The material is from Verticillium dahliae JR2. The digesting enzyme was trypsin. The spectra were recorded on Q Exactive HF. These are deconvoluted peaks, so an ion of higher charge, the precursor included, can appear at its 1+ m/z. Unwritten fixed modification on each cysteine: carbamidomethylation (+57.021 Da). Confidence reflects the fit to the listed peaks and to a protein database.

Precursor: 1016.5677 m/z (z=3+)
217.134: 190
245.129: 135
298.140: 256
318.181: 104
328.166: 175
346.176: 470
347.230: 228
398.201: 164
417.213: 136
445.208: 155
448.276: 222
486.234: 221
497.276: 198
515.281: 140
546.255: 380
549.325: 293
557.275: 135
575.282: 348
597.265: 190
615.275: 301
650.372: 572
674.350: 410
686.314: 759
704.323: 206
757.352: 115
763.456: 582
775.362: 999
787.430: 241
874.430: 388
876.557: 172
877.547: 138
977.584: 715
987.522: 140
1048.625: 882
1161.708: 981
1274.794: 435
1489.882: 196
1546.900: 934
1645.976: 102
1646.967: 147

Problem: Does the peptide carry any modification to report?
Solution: Yes, specifically acetylation on the N-terminus.

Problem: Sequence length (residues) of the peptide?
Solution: Its length is 31 residues.

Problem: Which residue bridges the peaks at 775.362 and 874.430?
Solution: The interval measures 99.068 and matches valine (V), residue mass 99.068.

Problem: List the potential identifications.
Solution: {"[+42.0106]-SAPFTSAAVIGSTGLVGSQILATLLTTTSIK": "99%"}

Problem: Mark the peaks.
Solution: 347.230 -> y3 | 448.276 -> y4 | 549.325 -> y5 | 650.372 -> y6 | 763.456 -> y7 | 977.584 -> y9 | 1048.625 -> y10 | 1161.708 -> y11 | 1274.794 -> y12 | 1489.882 -> y14 | 1546.900 -> y15 | 1645.976 -> y16 | 298.140 -> b3 | 445.208 -> b4 | 546.255 -> b5 | 704.323 -> b7 | 775.362 -> b8 | 874.430 -> b9 | 987.522 -> b10 | 615.275 -> b6-18 | 686.314 -> b7-18 | 757.352 -> b8-18 | 417.213 -> a4 | 217.134 -> internal-PF-28 | 245.129 -> internal-PF | 328.166 -> internal-PFT-18 | 346.176 -> internal-PFT | 575.282 -> internal-PFTSAA | 1646.967 -> y16 M+1

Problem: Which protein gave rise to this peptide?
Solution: NAD-dependent epimerase/dehydratase domain-containing protein (BJF96_g2904, A0AA44WN35), residues 2 to 32 (not unique: other genes encoding it, 1).

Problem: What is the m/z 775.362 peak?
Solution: Assignment for m/z 775.362: b8, i.e. the first 8 residues (SAPFTSAA), charge 1+.

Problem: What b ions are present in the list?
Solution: b3, b4, b5, b7, b8, b9 and b10.

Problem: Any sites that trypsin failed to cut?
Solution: No, none.